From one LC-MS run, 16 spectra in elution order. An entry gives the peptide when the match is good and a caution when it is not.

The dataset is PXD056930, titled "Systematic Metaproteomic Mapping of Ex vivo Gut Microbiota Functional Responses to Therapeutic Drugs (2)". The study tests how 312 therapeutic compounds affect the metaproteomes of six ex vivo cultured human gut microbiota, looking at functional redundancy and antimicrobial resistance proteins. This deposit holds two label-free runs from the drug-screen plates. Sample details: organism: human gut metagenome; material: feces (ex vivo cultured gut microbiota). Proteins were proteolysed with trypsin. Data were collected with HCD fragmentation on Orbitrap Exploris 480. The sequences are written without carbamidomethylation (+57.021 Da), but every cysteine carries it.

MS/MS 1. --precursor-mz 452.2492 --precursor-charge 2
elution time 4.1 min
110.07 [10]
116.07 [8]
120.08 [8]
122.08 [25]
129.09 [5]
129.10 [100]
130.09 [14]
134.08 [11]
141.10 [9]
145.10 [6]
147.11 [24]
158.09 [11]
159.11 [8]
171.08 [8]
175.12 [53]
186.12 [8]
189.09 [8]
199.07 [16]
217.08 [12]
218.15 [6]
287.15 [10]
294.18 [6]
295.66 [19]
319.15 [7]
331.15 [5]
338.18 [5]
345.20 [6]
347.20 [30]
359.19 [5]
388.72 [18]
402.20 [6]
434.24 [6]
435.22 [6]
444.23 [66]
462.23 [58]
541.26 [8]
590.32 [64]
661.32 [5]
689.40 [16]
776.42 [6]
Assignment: unidentified

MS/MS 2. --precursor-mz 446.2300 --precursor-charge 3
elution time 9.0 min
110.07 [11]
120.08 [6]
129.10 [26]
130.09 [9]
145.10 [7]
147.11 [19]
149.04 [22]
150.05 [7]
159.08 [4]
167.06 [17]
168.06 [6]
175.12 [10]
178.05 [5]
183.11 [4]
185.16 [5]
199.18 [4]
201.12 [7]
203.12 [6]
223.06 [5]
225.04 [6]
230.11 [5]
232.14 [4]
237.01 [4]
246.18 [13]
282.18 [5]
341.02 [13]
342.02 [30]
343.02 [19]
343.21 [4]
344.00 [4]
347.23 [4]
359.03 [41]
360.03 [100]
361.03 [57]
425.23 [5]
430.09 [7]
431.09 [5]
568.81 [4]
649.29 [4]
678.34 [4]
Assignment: TAQVHVAHVCSK [40%]; else SLTGESLNGMVTK [15%]
Ions assigned (first sequence): 147.11 = y1 | 129.10 = y1-18 | 130.09 = y1-17 | 145.10 = a2 | 110.07 = immonium H

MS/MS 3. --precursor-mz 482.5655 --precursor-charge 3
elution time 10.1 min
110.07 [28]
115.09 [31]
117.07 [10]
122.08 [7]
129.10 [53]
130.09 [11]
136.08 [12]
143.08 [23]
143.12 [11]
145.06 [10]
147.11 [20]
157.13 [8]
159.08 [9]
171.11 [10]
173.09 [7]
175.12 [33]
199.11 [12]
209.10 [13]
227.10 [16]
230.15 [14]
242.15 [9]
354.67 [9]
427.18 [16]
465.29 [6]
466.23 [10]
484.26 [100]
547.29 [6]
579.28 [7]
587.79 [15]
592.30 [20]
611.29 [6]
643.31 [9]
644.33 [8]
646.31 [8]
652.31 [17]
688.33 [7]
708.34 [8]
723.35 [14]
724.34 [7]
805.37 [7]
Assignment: AAEGSVHSDNFRR [65%]
Ions assigned: 175.12 = y1 | 466.23 = y7(2+) | 587.79 = y10(2+) | 143.08 = b2 | 652.31 = b7 | 579.28 = y10-17(2+) | 643.31 = y11-18(2+) | 115.09 = a2 | 723.35 = precursor(2+) | 110.07 = immonium H

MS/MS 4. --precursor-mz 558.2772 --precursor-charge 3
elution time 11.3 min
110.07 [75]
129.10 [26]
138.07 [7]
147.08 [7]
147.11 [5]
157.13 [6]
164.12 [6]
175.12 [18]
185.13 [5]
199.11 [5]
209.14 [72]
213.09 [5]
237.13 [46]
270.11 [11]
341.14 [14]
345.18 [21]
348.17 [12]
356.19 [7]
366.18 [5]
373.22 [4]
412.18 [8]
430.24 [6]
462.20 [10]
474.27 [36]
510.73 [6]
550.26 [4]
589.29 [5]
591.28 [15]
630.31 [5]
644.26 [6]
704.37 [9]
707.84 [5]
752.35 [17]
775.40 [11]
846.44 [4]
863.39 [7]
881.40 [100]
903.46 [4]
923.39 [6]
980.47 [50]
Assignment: KSEEGISWHKGVCR [25%]
Ions assigned: 175.12 = y1 | 345.18 = b3 | 366.18 = b7(2+) | 199.11 = b2-17 | 110.07 = immonium H

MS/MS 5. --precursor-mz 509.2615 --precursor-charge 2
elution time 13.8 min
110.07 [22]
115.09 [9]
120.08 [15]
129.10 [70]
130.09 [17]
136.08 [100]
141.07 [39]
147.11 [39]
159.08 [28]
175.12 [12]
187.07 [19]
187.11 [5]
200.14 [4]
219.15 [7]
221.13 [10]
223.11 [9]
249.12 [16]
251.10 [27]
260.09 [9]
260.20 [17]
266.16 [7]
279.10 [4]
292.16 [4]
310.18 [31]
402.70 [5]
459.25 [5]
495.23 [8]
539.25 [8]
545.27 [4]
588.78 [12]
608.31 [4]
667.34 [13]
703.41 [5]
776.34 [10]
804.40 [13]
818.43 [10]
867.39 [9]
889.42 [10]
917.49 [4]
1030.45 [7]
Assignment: KLEDDELR [70%]
Ions assigned: 175.12 = y1 | 776.34 = y6 | 889.42 = y7

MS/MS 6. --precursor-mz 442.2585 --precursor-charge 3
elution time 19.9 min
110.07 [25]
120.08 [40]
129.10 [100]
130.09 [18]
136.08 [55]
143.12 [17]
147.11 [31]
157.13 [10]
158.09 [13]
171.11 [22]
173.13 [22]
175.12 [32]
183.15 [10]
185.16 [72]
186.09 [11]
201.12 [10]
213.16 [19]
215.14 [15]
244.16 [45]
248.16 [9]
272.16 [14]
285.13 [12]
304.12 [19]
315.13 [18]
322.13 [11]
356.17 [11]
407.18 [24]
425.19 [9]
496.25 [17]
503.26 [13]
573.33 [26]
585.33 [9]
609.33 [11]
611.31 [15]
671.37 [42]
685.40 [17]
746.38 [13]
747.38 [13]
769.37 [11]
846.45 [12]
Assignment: not identified

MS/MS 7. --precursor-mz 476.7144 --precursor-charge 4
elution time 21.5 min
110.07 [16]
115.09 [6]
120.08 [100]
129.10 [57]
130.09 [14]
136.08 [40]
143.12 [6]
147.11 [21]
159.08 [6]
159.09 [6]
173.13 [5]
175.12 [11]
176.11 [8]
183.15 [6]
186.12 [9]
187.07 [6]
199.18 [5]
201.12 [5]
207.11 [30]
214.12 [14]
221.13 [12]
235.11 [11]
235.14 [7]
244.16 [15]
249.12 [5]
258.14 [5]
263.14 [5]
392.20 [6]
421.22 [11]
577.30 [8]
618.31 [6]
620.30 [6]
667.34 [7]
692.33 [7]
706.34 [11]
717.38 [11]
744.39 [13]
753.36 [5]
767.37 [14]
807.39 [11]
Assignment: FGNPASHSHSYGWEAEK [60%]
Ions assigned: 147.11 = y1 | 129.10 = y1-18 | 130.09 = y1-17 | 258.14 = y2-18 | 110.07 = immonium H | 120.08 = immonium F | 136.08 = immonium Y | 159.09 = immonium W

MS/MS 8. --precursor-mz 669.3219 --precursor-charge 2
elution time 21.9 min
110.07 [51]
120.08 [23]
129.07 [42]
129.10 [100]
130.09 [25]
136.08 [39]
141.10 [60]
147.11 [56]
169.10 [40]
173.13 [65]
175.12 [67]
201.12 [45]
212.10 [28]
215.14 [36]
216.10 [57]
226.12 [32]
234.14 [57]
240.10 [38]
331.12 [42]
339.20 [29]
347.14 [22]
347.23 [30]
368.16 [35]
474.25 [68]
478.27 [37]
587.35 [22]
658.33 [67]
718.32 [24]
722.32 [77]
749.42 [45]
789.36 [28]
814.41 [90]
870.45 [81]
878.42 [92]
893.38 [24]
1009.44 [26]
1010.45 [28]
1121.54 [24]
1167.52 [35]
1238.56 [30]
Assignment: GGMTLGVGAGQM[Oxidation]SR [70%]
Ions assigned: 175.12 = y1 | 722.32 = y7 | 878.42 = y9 | 347.14 = b4 | 658.33 = y7-64 | 814.41 = y9-64

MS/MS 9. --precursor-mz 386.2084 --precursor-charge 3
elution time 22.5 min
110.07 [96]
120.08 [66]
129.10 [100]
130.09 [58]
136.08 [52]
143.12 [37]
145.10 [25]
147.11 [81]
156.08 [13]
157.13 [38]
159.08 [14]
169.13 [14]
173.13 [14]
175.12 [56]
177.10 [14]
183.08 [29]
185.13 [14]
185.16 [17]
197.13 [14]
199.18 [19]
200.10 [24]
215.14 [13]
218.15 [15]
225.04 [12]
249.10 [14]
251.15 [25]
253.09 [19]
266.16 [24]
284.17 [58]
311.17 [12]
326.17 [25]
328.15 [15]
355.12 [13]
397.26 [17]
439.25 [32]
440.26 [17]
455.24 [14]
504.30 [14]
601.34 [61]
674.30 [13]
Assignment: no reliable match

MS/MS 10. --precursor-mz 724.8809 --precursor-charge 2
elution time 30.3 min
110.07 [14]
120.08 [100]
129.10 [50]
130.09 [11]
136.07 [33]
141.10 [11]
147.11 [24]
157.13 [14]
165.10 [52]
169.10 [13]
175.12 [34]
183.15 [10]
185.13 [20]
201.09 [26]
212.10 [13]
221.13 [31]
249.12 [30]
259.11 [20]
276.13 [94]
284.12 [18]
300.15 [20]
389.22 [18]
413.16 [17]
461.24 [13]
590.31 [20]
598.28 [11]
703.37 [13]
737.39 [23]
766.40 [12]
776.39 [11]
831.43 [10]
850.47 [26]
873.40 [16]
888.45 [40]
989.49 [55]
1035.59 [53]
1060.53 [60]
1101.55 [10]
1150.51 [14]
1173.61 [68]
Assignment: TFVYTAAGYTQVK [40%]; else FQLGRSM[Oxidation]NPRAR [10%]
Ions assigned (first sequence): 147.11 = y1 | 766.40 = y7 | 1101.55 = y10 | 249.12 = b2 | 129.10 = y1-18 | 130.09 = y1-17 | 461.24 = y9-17(2+) | 221.13 = a2 | 120.08 = immonium F | 136.07 = immonium Y

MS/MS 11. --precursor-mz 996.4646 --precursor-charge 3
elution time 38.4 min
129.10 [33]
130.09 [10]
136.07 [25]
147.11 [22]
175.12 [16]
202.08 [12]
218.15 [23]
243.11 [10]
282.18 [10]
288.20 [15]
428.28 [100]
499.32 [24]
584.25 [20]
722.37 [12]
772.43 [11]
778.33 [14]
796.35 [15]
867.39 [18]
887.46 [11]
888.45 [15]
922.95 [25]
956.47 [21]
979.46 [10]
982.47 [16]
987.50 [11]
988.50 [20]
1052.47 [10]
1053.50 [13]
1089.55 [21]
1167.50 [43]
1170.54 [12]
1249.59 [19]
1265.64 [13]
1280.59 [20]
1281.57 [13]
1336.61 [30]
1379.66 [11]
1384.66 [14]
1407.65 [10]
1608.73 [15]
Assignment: unassigned

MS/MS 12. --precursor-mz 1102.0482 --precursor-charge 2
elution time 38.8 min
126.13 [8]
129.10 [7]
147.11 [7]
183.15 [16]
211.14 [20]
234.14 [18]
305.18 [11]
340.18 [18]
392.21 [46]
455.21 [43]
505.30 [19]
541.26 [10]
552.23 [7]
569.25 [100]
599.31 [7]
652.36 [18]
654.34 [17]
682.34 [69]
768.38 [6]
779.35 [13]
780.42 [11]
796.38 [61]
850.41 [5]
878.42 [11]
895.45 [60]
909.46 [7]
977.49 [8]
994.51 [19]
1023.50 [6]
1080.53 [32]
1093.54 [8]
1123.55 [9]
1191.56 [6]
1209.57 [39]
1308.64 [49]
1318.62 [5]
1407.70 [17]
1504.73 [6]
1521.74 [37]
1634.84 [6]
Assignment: no reliable match

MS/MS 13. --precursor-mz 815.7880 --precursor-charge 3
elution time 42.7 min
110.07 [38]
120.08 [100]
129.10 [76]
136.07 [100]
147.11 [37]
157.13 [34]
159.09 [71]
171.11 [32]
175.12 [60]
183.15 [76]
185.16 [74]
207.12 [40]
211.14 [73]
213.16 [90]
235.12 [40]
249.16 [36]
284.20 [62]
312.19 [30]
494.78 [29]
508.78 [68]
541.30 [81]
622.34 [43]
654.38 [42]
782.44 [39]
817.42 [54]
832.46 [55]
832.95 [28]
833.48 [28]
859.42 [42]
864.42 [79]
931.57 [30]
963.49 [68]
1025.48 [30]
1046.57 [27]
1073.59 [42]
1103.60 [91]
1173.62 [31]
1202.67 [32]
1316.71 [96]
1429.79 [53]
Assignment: none found

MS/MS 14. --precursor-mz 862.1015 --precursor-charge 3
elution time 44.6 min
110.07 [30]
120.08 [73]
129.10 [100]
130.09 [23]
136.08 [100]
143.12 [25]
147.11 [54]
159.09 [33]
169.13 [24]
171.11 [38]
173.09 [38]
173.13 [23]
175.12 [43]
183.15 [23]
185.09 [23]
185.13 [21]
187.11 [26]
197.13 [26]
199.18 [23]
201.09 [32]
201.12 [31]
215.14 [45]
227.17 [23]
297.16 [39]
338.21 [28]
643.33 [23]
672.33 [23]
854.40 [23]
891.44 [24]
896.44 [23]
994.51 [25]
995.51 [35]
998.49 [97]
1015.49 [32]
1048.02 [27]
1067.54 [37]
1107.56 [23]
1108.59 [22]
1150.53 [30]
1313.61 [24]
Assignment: unassigned

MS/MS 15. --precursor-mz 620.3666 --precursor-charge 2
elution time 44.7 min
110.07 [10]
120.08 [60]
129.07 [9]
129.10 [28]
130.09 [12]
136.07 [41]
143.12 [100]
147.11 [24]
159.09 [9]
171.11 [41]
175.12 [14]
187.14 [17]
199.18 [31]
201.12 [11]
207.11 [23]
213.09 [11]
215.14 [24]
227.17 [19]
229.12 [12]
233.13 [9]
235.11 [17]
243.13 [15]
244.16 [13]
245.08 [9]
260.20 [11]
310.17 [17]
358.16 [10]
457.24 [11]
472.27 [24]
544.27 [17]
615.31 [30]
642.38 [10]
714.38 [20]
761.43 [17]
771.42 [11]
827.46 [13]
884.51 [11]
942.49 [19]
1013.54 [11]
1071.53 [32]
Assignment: ILEIEGLPDLK [95%]
Explained intensity: 23% | Backbone bonds with an ion: 7 of 10 | Residues the ladder does not order: G6-L7, P8-D9
Ions assigned: 147.11 = y1 | 260.20 = y2 | 472.27 = y4 | 642.38 = y6 | 771.42 = y7 | 884.51 = y8 | 1013.54 = y9 | 227.17 = b2 | 129.10 = y1-18 | 130.09 = y1-17 | 199.18 = a2
Looks chimeric with: AVEDLVASFYK, 2+, precursor 621.32. Ions: 171.11 = b2 | 310.17 = y2 | 544.27 = y4 | 615.31 = y5 | 714.38 = y6 | 827.46 = y7 | 942.49 = y8 | 1071.53 = y9

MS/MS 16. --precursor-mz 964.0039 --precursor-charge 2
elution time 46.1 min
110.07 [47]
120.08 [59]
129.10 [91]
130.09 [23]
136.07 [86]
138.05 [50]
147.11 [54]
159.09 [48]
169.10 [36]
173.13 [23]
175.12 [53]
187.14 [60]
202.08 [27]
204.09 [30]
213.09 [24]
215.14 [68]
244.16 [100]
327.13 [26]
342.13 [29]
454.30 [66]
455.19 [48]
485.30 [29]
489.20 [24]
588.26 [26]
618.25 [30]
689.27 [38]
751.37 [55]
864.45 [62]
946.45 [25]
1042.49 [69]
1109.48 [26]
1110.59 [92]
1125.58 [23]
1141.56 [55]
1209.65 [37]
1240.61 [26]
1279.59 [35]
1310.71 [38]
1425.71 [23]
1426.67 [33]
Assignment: TLADTDTVFVIGGGEIYR [90%]
Explained intensity: 35% | Backbone bonds with an ion: 7 of 17 | Residues the ladder does not order: T1-L2, A3-D6, F9-V10, G12-Y17
Ions assigned: 175.12 = y1 | 751.37 = y7 | 864.45 = y8 | 1110.59 = y10 | 1209.65 = y11 | 1310.71 = y12 | 215.14 = b2 | 946.45 = b9-18 | 187.14 = a2 | 120.08 = immonium F | 136.07 = immonium Y